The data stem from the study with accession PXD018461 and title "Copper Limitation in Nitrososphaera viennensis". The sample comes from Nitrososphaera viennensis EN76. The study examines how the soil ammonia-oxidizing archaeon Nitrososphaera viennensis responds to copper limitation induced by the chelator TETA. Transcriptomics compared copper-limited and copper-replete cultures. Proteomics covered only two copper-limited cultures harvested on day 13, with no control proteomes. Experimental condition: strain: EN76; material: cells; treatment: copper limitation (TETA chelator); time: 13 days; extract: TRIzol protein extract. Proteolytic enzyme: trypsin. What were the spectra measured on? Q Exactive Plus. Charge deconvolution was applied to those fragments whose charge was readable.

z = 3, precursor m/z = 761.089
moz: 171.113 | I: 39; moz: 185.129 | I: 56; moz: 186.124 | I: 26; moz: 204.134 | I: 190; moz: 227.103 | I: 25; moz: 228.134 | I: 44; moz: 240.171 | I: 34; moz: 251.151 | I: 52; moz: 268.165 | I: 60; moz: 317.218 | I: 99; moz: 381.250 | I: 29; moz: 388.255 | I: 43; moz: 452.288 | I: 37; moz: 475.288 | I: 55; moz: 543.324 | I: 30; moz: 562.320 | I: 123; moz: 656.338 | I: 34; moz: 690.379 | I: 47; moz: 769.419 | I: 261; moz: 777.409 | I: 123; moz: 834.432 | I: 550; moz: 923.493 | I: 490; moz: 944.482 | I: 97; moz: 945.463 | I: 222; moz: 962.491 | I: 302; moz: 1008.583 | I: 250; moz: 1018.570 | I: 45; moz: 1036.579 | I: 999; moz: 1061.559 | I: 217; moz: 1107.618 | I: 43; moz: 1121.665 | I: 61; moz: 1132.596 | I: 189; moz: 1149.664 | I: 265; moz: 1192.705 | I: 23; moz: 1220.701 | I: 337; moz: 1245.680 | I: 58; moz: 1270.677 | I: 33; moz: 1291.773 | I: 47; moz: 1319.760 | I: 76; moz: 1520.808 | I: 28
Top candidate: LTTRAPEPGIIAVQGSQSSALGK, 99%
Modifications: none
Formula: C98H169N29O33
Share of listed intensity explained: 96%
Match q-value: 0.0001
Taxon: Nitrososphaera viennensis
Observed mass: 2280.245 Da
Peak labels:
b10 1036.579
y9 834.432
b9 923.493
b12 1220.701
y10 962.491
b11 1149.664
b7 769.419
a10 1008.583
y10-NH3 945.463
y11 1061.559
y2 204.134
y12 1132.596
y6 562.320
y8 777.409
y3 317.218
y10-H2O 944.482
b13 1319.760
a11 1121.665
internal-PGI 268.165
y13 1245.680
internal-IA 185.129
y5 475.288
y7 690.379
a13 1291.773
b10-H2O 1018.570
b4-NH3 2+ 228.134
y4 388.255
internal-GI 171.113
internal-PGIIA 452.288
b5 543.324
internal-PGII 381.250
y2-H2O 186.124
internal-PE 227.103
a12 1192.705